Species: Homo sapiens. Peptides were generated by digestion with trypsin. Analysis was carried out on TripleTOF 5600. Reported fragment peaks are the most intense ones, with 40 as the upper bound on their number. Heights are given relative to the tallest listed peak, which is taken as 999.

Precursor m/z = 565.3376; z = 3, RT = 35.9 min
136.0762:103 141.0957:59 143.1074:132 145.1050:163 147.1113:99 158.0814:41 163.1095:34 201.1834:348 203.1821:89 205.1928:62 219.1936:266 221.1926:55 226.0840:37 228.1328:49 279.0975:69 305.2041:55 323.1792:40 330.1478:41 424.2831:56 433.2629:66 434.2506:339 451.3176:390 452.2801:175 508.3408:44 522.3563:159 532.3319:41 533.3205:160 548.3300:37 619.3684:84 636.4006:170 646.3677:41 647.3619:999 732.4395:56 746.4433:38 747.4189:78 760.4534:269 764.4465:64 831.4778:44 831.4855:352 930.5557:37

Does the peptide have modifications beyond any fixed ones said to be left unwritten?
Yes. Reportable: an iTRAQ 8-plex tag on the N-terminus and an iTRAQ 8-plex tag on K10.

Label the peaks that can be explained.
  228.1328 internal NL
  434.2506 b1
  451.3176 y1
  522.3563 y2
  533.3205 b2
  619.3684 a3
  636.4006 y3
  647.3619 b3
  746.4433 y4-H2O
  747.4189 y4-NH3
  760.4534 b4
  764.4465 y4
  831.4855 b5
  930.5557 b6

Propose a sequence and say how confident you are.
(itraq8)-EVNLAVQNAK(itraq8) (almost certain)

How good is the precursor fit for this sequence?
The theoretical value, m/z 565.3401, yields a relative error of -4.4 ppm.

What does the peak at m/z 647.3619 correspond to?
The peak at m/z 647.3619 is b3: the first 3 residues (EVN), charge 1+.

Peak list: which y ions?
y1, y2, y3 and y4.

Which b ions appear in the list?
b1, b2, b3, b4, b5 and b6.